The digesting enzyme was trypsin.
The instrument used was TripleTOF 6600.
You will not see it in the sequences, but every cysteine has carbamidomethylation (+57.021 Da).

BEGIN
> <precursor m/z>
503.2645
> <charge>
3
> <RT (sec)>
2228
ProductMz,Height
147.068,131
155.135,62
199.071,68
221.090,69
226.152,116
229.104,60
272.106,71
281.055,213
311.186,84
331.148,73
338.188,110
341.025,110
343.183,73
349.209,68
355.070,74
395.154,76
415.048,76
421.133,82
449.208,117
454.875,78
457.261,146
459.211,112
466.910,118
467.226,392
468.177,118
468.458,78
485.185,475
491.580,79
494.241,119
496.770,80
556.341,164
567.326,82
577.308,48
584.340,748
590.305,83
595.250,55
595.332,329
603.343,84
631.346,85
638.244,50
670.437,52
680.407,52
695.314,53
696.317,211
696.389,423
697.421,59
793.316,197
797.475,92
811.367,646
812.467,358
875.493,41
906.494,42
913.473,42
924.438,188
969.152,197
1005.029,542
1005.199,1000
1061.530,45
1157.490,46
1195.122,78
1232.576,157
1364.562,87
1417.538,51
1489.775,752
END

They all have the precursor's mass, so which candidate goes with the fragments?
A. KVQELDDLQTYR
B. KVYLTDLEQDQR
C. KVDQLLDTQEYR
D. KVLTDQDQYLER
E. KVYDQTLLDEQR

Select C (KVDQLLDTQEYR). The matched b and y ions number 1 for A, 0 for B, 9 for C, 0 for D and 0 for E.

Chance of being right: 98%
Assignments:
- 338.188: y2
- 349.209: b6 2+
- 449.208: y3-H2O
- 457.261: b8 2+
- 467.226: y3
- 584.340: b5
- 680.407: b6-NH3
- 697.421: b6
- 811.367: y6
- 812.467: b7
- 924.438: y7